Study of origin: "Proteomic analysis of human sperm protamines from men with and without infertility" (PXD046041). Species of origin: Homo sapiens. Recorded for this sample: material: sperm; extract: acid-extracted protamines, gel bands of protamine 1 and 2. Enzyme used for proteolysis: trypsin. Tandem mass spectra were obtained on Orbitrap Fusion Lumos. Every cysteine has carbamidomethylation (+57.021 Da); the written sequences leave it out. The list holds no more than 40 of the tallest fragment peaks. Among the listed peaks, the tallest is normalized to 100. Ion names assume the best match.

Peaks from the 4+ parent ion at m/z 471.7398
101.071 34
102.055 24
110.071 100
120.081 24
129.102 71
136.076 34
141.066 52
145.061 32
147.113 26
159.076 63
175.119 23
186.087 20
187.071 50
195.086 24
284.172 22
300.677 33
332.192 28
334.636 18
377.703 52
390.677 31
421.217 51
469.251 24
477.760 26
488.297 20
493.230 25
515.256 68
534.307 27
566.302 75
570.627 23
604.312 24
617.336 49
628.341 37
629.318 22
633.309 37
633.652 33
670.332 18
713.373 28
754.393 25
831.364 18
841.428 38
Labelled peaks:
  110.071 immonium H
  566.302 y5
  129.102 y1-18
  515.256 b6
  421.217 y7^2
  841.428 y7
  628.341 b7
  101.071 immonium Q
  713.373 y6
  332.192 y3
  147.113 y1
  469.251 y4
  120.081 immonium F
Peptide call: GGSKGQLPSGSSQFPHGQK (fairly confident, 90%)
Modifications: none
Formula: C80H126N26O27
Theoretical neutral mass: 1882.9286 Da
Mass error: +0.8 ppm
Explained intensity: 42%
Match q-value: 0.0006
Protein match: Semenogelin-2 (SEMG2, Q02383)
Protein positions: 26-44
Taxon: Homo sapiens
Residues the ladder does not order: G1-Q6, P8-S12, G17-Q18